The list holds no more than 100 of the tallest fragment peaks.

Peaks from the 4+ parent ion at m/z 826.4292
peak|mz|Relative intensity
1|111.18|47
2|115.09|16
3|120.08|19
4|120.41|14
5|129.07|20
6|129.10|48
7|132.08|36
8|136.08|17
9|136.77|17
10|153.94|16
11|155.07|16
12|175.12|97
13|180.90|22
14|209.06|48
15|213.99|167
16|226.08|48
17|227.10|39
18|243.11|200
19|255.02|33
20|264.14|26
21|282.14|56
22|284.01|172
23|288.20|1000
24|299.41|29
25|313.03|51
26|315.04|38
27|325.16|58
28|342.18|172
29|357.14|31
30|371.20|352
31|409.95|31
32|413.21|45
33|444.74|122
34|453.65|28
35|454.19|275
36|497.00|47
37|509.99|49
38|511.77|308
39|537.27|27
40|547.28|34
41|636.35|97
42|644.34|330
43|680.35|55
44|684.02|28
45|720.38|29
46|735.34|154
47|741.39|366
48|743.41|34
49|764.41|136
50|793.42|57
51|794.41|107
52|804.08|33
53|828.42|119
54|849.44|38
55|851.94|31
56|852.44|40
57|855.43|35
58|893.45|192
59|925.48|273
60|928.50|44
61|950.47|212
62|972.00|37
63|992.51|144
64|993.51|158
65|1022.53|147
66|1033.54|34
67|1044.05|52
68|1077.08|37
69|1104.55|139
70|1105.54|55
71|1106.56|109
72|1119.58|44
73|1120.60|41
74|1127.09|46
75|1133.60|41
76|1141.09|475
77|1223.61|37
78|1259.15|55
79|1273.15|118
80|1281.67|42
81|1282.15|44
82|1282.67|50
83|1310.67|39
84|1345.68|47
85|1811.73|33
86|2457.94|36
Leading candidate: [-17.0265]-QGRPTLQEGPGLQQKPRPEAEPPSPPSGDLR
ID confidence: 99%
Chemical formula: C142H228N44O47 | Protein match: TBC1 domain family member 22A (TBC1D22A, Q8WUA7) | Position in protein: 109-139 | Species: Homo sapiens | Neutral mass: 3301.688 Da | Stretches of unproven order: Q1-R3, P4-L6, P10-G11, L12-Q13, Q14-E21, S27-D29
Ions assigned: y1 (175.12), y2 (288.20), y5 (547.28), y6 (644.34), y7 (741.39), y7++ (371.20), y8 (828.42), y9 (925.48), y10 (1022.53), y10++ (511.77), y23+++ (804.08), y28+++ (993.51), b3 (325.16), b6 (636.35), b7 (764.41), b8 (893.45), b9 (950.47), b11 (1104.55), b13 (1345.68), b21++ (1141.09), b22+++ (793.42), b24++ (1281.67), y21-H2O++ (1119.58), b24-NH3++ (1273.15), internal-PE (227.10), internal-PPS-H2O (264.14), internal-PPS (282.14), internal-PSGD (357.14), internal-PPSGD (454.19)

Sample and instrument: The sample was obtained from Homo sapiens. Cleaved with trypsin. Frag. method: HCD.